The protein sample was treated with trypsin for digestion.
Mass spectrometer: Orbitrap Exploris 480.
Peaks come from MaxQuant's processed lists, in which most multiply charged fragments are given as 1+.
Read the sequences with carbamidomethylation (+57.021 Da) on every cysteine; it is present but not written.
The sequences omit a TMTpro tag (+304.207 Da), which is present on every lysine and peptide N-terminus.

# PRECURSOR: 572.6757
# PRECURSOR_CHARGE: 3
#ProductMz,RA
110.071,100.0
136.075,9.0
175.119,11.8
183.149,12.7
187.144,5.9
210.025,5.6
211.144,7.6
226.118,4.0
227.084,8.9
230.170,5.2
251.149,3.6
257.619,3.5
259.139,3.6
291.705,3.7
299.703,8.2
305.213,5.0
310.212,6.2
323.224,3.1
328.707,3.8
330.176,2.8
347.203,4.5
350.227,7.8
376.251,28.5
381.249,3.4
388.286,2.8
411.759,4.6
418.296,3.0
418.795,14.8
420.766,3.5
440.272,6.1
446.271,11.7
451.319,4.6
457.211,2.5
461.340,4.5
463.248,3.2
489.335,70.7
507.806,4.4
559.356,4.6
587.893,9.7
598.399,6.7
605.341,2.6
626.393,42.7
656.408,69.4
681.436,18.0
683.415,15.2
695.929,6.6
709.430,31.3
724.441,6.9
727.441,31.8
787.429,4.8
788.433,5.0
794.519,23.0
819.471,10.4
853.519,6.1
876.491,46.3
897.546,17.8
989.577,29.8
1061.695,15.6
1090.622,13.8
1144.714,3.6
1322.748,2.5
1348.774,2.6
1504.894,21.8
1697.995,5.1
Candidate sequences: {"ALHTLGYPIVATR": "99%"}
Molecular formula: C73[13C]7H131N19[15N]2O20; Monoisotopic mass: 1715.0055 Da; Precursor mass error: -0.1 ppm; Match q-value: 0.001
Peaks accounted for:
110.071  H immonium
489.335  b2
656.408  y6
876.491  y8
626.393  b3
727.441  b4
709.430  b4-H2O
989.577  y9
376.251  b1
897.546  b6
1090.622  y10
183.149  int. PI-CO
175.119  y1
446.271  y4
819.471  y7
136.075  Y immonium
211.144  int. PI
598.399  a3
310.212  int. PIV
440.272  b6-H2O^2
305.213  cleaved tag
559.356  y5
411.759  b5-H2O^2
461.340  a2
347.203  y3
328.707  y6^2
259.139  y2-NH3
251.149  int. LH
420.766  b5^2
381.249  int. PIVA
330.176  y3-NH3
605.341  y11-H2O^2
1322.748  y12-H2O